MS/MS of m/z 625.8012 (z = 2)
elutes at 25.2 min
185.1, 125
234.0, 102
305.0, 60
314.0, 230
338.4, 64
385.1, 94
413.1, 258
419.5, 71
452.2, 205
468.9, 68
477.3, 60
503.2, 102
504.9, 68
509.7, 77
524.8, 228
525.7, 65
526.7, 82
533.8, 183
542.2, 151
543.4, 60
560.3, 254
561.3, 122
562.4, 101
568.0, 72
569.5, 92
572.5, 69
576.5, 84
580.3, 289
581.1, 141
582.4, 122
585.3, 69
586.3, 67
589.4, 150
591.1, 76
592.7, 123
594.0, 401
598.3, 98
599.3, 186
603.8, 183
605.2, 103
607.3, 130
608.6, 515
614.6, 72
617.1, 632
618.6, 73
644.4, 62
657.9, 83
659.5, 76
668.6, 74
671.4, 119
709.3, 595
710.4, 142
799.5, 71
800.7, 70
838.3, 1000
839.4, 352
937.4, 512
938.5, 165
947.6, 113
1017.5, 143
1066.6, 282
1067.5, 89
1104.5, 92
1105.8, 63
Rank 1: LAEVEEQM[Oxidation]ASK (high)
Modified residues: oxidation on M8; Molecular formula: C51H87N13O21S; Calculated mass: 1249.5860 Da; Error: +1.5 ppm; Matched intensity: 58%; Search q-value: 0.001; Order not shown by the fragments: none
Fragment ions:
- b2, 185.1
- y2, 234.0
- y3, 305.0
- b3, 314.0
- a4, 385.1
- b4, 413.1
- y4, 452.2
- y9²⁺, 533.8
- b5, 542.2
- b5 isotope, 543.4
- y10²⁺, 569.5
- y5, 580.3
- y5 isotope, 581.1
- precursor-H2O²⁺, 617.1
- b6, 671.4
- y6, 709.3
- y6 isotope, 710.4
- b7, 799.5
- y7, 838.3
- y7 isotope, 839.4
- y8, 937.4
- y8 isotope, 938.5
- b9, 1017.5
- y9, 1066.6
- y9 isotope, 1067.5
- b10, 1104.5

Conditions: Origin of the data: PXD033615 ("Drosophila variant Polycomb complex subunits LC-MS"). Organism(s): Drosophila melanogaster. Formaldehyde-crosslinked nuclear extracts from 12-24 h embryos; tandem IgG and streptavidin affinity purification of tagged baits; on-bead trypsin digestion; C18 StageTip desalting; LC-MS/MS on Orbitrap Velos Pro, Elite or Exploris 480. Recorded for this sample: material: embryo nuclear extract; time: 12 to 24 h embryos; treatment: bait Jarid2; genotype: BioTAP-tagged transgenic line; method: BioTAP-XL affinity purification. The digesting enzyme was trypsin. The experiment used CID for fragmentation. Fragment masses are of low resolution, good to about 0.5 m/z.